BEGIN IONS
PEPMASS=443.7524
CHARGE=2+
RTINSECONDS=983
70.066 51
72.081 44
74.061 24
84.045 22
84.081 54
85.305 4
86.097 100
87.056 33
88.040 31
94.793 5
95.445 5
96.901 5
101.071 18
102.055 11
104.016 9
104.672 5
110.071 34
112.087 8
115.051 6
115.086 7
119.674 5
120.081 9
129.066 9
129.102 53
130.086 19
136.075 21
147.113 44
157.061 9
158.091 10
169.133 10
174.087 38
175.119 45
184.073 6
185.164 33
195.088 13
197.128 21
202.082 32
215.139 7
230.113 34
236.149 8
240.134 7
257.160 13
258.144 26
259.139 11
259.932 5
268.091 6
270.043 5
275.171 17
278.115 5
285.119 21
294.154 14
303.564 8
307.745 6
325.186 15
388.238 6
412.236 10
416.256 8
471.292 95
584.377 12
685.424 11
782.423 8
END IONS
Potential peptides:
#1 NSTIPVQK	0.99
Mods: none
Chemical formula: C38H67N11O13
Calculated mass: 885.4920 Da
Neutral mass: 885.490 Da
Residues the ladder does not order: N1-S2, P5-V6
Peak assignments:
70.066 → Imm-P
72.081 → Imm-V
74.061 → Imm-T
84.045 → Imm-Q-NH3
84.081 → Imm-K-NH3
86.097 → Imm-L/I
87.056 → a1
101.071 → Imm-Q
129.102 → y1-H2O
130.086 → y1-NH3
147.113 → y1
169.133 → int PV-CO
174.087 → a2
184.073 → b2-H2O
197.128 → int PV
202.082 → b2
215.139 → int TI
236.149 → y4(2+)
257.160 → y2-H2O
258.144 → y2-NH3
275.171 → y2
285.119 → b3-H2O
325.186 → int PVQ
471.292 → y4
584.377 → y5
685.424 → y6

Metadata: The biological material was derived from Bos taurus. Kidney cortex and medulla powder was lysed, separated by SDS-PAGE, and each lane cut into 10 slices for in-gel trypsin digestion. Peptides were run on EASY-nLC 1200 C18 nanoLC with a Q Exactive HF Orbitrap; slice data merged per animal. Sample details: strain: German Holstein; material: kidney cortex and medulla; medium: total mixed ration, 15% crude protein. The proteins were cleaved with trypsin. Measurements were performed with Q Exactive HF as the instrument.